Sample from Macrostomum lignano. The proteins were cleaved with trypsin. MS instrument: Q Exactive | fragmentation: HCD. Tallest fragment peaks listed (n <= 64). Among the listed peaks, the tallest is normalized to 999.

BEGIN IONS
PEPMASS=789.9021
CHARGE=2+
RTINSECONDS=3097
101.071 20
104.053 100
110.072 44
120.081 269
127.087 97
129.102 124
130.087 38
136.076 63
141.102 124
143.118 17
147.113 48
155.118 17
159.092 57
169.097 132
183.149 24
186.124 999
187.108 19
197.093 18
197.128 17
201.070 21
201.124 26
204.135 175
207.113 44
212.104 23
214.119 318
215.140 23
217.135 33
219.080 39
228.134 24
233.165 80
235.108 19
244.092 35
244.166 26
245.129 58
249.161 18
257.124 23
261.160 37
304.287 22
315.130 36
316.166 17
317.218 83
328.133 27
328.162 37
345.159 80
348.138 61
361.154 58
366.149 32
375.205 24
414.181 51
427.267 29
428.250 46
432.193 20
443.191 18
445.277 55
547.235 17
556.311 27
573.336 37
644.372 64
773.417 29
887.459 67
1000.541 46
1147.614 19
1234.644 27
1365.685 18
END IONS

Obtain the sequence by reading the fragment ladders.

The neutral mass of the precursor (m/z 789.9021, 2+) is 1577.790 Da.

Stepping through the y ions from the C-terminus, beginning from water plus a proton (19.018):
y1 147.113: +128.095 = K
y2 204.135: +57.022 = G
y3 317.218: +113.083 = L/I
y4 445.277: +128.059 = Q
y5 573.336: +128.059 = Q
y6 644.372: +71.036 = A
y7 773.417: +129.045 = E
y8 887.459: +114.042 = N
y9 1000.541: +113.082 = L/I
y10 1147.614: +147.073 = F
y11 1234.644: +87.030 = S
y12 1365.685: +131.041 = M
Whole peptide (MH+) minus the last y ion: 213.11 = maybe G + R, or N + V; order not shown

b series, N-terminal end first, starting from the mass of a proton (1.007):
b2 214.119: +213.112 = maybe G + R, or N + V; order not shown
b3 345.159: +131.040 = M
b4 432.193: +87.034 = S

Sequence with mass gaps: (213.112 Da)MSFLNEAQQLGK. Each L may be isoleucine.

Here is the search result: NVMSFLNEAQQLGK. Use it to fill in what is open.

The gap of 213.112 is NV, calculated 213.111.
The whole peptide comes to 1577.787 Da, against 1577.790 measured.

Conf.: 0.99
Ions assigned: y1+ +K 147.113, y2+ +G 204.135, y3+ +L 317.218, y4+ +Q 445.277, y5+ +Q 573.336, y6+ +A 644.372, y7+ +E 773.417, y8+ +N 887.459, y9+ +L 1000.541, y10+ +F 1147.614, y11+ +S 1234.644, y12+ +M 1365.685, b2+ +NV 214.119, b3+ +M 345.159, b4+ +S 432.193, y1-H2O+ 129.102, y1-NH3+ 130.087, y2-NH3+ 187.108, y4-H2O+ 427.267, y4-NH3+ 428.250, y5-NH3+ 556.311, b2-NH3+ 197.093, b3-NH3+ 328.133, b4-H2O+ 414.181, a2+ 186.124, int. MS-H2O 201.070, int. SF-CO 207.113, int. MS 219.080, int. LN 228.134, int. FL-CO 233.165, int. SF 235.108, int. NE 244.092, int. QQ 257.124, int. FL 261.160, int. NEA 315.130, int. AQQ 328.162, int. MSF-H2O 348.138, int. MSF 366.149, int. FLN 375.205, int. NEAQ 443.191, imm(Q) 101.071, imm(M) 104.053, imm(F) 120.081